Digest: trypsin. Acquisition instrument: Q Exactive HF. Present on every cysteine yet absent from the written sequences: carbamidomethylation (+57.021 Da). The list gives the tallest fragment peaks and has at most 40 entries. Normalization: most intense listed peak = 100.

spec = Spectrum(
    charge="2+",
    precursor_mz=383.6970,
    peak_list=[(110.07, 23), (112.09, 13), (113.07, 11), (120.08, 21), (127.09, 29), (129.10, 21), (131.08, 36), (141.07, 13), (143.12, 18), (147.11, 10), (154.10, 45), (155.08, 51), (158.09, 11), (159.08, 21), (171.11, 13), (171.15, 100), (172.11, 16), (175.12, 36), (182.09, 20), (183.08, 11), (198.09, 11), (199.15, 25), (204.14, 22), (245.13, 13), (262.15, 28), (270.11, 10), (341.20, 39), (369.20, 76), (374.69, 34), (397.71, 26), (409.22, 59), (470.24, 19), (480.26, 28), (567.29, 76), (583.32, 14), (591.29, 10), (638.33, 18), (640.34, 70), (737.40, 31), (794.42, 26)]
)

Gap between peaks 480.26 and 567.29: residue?
It works out to 87.03, which fits serine (S) (residue mass 87.03).

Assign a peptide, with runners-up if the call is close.
QASAFSR
Probability: 99%
Other candidates: none found

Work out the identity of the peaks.
175.12 y1, 262.15 y2, 409.22 y3, 480.26 y4, 567.29 y5, 638.33 y6, 158.09 y1-NH3, 245.13 y2-NH3, 182.09 b2-H2O, 183.08 b2-NH3, 270.11 b3-NH3, 172.11 a2, 374.69 prec-H2O^2+, 112.09 R-NH3 immonium, 120.08 F immonium